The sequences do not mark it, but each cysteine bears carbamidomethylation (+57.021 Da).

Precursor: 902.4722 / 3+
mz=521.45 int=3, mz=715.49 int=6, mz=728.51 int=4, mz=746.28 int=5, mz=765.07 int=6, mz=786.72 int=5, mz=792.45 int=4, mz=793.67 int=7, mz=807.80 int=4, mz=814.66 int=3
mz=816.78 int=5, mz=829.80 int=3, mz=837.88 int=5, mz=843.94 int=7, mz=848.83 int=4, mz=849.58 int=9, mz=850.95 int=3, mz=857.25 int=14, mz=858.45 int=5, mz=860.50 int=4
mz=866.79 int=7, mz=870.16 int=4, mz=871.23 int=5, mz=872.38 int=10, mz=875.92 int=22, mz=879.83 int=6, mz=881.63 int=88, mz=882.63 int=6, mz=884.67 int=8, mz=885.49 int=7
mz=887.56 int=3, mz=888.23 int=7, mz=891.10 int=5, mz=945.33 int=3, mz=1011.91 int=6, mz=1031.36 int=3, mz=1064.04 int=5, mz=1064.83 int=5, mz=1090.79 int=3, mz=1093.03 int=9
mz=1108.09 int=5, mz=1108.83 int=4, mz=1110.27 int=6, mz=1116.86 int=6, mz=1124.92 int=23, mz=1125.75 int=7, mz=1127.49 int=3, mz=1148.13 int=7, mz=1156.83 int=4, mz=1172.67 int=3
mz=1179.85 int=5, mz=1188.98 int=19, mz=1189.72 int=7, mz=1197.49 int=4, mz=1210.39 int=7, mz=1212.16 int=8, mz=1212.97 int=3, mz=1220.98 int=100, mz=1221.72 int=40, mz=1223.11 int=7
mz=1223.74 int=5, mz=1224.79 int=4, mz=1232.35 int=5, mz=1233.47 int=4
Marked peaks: none made
Interpretation: not identified

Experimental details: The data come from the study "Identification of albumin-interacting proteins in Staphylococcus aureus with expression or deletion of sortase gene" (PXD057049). The sample was sourced from Staphylococcus aureus. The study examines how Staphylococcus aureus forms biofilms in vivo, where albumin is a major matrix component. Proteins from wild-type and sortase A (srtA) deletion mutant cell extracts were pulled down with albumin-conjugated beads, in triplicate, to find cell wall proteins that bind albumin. The digest was prepared with trypsin. Fragment spectra were generated by CID and measured on LTQ Orbitrap Elite. The fragment scans are low resolution (about ±0.5 m/z).